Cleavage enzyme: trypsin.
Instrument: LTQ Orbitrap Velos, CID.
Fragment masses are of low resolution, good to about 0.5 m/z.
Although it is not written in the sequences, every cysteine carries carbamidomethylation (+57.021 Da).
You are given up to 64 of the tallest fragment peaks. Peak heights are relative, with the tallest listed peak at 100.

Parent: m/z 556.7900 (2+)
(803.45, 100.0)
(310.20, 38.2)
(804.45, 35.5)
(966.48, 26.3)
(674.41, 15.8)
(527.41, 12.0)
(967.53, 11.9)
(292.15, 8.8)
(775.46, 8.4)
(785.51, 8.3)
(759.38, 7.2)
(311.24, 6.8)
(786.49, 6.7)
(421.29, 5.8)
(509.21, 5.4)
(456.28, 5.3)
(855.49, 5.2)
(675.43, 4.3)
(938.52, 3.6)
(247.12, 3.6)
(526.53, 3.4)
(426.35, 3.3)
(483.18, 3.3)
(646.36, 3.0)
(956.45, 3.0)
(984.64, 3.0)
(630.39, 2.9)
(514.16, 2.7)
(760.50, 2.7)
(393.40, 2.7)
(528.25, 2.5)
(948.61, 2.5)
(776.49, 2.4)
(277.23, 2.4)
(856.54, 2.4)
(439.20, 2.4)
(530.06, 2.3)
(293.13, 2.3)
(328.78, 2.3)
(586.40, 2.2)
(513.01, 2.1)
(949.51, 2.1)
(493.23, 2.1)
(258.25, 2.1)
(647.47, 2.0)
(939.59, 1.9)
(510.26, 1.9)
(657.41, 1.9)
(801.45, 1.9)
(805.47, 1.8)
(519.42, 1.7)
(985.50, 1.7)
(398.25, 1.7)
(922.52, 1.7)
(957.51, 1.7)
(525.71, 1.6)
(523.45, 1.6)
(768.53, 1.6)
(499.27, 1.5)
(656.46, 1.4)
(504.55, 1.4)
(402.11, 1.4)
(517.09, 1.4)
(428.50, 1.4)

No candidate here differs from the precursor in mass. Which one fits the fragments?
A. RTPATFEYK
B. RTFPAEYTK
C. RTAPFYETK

Answer: A, RTPATFEYK. Matching the b and y ions to the spectrum gives 13 for A, 5 for B and 7 for C.

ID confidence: firm, 99%
Matched peaks: b7+ 803.45, y2+ 310.20, b7+ iso1 804.45, b8+ 966.48, b6+ 674.41, b5+ 527.41, b8+ iso1 967.53, y2-H2O+ 292.15, a7+ 775.46, b7-H2O+ 785.51, y3-H2O+ 421.29, y7+ 855.49, b6+ iso1 675.43, b4+ 426.35, a6+ 646.36, y8+ 956.45, b5+ iso1 528.25, y7+ iso1 856.54, y3+ 439.20, y4+ 586.40, b2+ 258.25, y8+ iso1 957.51